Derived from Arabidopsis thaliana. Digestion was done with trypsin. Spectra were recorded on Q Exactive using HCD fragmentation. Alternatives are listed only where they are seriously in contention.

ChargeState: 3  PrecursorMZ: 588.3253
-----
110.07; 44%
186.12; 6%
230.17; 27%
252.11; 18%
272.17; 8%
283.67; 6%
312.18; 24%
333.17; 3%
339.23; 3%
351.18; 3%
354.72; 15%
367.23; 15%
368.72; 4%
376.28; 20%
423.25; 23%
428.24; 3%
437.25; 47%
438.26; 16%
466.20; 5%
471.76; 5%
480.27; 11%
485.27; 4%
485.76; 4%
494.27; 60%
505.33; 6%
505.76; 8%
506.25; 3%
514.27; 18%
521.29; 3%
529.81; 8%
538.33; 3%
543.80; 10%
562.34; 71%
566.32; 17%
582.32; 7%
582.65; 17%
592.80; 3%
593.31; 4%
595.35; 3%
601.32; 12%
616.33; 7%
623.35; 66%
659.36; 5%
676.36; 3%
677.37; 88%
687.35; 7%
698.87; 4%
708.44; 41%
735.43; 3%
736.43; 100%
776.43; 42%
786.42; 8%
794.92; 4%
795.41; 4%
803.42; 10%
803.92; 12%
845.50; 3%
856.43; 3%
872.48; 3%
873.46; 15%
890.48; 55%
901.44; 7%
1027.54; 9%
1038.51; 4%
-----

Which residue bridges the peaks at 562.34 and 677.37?
The gap is 115.03, which matches aspartate (D), residue mass 115.03.

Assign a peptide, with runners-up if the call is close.
  (+229.16)-HAQGIHNVDGEK(+229.16)	0.99

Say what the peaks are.
- immonium H, 110.07
- tag ion, 230.17
- internal HN, 252.11
- b3++, 283.67
- b4++, 312.18
- a1, 339.23
- internal HNV, 351.18
- b1, 367.23
- b5++, 368.72
- y1, 376.28
- b6-H2O++, 428.24
- b6++, 437.25
- b2, 438.26
- internal HNVD, 466.20
- b7-H2O++, 485.27
- b7-NH3++, 485.76
- b7++, 494.27
- y7-NH3++, 505.76
- y7++, 514.27
- a3, 538.33
- b8++, 543.80
- y3, 562.34
- b3, 566.32
- p-H2O+++, 582.32
- p-NH3+++, 582.65
- b9-NH3++, 592.80
- b9-NH3++ iso1, 593.31
- a4, 595.35
- b9++, 601.32
- b4, 623.35
- y4-H2O, 659.36
- y4, 677.37
- y11++, 698.87
- a5, 708.44
- b5, 736.43
- y5, 776.43
- y6, 890.48
- y7, 1027.54

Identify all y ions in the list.
y1, y3, y4, y5, y6, y7 and y11.

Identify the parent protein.
Phosphoglycerate mutase-like protein 1 (At5g64460, Q9FGF0), residues 23 to 34.

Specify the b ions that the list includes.
b1, b2, b3, b4, b5, b6, b7, b8 and b9.